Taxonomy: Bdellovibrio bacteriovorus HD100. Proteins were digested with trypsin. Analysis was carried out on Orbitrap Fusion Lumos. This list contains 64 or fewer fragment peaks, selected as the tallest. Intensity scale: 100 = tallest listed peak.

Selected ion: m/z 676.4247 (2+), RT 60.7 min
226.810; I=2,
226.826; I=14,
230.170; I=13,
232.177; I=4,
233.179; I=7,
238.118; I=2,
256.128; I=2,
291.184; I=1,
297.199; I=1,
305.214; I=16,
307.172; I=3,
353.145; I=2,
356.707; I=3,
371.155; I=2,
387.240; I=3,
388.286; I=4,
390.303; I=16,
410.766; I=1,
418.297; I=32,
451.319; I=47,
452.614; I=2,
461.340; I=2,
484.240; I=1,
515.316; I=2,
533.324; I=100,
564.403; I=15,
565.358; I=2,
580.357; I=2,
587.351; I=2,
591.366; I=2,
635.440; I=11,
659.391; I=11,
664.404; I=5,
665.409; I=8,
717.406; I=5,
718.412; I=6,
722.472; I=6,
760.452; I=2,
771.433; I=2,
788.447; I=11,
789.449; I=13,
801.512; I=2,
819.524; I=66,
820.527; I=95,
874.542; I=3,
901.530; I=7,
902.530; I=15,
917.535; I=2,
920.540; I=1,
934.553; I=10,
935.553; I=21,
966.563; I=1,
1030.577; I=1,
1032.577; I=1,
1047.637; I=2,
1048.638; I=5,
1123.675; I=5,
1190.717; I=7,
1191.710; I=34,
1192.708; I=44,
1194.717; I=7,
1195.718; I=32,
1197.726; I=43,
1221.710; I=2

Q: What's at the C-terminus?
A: Lysine, K.

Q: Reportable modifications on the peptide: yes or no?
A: Yes, this peptide carries a TMTpro tag on the N-terminus and a TMTpro tag on K7.

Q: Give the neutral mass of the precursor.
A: 1350.835 Da [(m/z − 1.00728) × 2].

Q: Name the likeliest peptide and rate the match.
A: (+304.21)-IDPSAIK(+304.21), 0.99

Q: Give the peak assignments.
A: 238.118 is int(PSA-H2O) | 256.128 is int(PSA) | 305.214 is whole tag | 371.155 is int(DPSA) | 390.303 is a1 | 418.297 is b1 | 451.319 is y1 | 515.316 is b2-H2O | 533.324 is b2 | 564.403 is y2 | 635.440 is y3 | 717.406 is b4 | 722.472 is y4 | 760.452 is a5 | 788.447 is b5 | 801.512 is y5-H2O | 819.524 is y5 | 901.530 is b6 | 934.553 is y6